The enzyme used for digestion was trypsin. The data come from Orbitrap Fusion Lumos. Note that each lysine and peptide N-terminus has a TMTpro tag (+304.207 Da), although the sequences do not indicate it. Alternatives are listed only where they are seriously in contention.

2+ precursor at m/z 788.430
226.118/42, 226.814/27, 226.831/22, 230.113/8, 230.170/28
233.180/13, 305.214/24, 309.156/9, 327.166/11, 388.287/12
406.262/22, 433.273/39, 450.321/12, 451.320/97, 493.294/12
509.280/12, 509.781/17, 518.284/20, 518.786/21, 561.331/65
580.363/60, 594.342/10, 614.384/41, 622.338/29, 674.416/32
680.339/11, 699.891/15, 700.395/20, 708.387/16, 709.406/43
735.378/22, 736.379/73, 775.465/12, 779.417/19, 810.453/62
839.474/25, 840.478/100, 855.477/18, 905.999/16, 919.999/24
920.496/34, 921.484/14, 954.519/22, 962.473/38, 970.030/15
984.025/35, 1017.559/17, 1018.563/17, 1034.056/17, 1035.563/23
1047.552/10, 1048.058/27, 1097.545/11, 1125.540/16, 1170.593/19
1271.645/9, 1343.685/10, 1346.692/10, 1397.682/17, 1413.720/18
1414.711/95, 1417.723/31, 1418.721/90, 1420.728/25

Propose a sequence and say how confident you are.
TSENPEYK (near certain)

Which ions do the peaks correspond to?
305.214	intact tag
406.262	b1
451.320	y1
493.294	b2
594.342	a3
614.384	y2
622.338	b3
708.387	a4
736.379	b4
779.417	prec-H2O^2
840.478	y4
954.519	y5
962.473	b6
1097.545	a7
1125.540	b7
1170.593	y7

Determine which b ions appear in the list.
b1, b2, b3, b4, b6 and b7.